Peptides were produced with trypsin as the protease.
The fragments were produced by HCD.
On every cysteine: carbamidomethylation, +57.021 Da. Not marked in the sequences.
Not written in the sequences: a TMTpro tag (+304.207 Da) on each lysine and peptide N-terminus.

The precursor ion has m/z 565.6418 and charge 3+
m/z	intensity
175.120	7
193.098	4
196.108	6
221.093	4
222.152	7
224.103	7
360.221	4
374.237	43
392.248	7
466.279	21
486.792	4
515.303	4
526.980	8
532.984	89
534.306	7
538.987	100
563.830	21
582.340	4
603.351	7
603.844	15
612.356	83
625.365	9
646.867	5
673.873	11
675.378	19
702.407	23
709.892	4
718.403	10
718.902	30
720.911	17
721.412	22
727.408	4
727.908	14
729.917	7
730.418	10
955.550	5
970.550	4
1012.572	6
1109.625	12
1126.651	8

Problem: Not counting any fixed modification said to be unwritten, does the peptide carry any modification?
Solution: Yes, report phosphorylation on S1.

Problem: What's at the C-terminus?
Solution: R = arginine.

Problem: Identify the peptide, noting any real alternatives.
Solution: S[Phospho]PPGPGVPRPPPR
P(correct): 0.99

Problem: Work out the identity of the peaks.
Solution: 175.120 [y1], 360.221 [y6^2], 466.279 [y4], 486.792 [y9^2], 515.303 [y10^2], 532.984 [parent-H3PO4^3], 563.830 [y11^2], 603.844 [y12-NH3^2], 612.356 [y12^2], 625.365 [b4-H3PO4], 702.407 [y6-NH3], 955.550 [y9-NH3], 1012.572 [y10-NH3], 1109.625 [y11-NH3], 1126.651 [y11]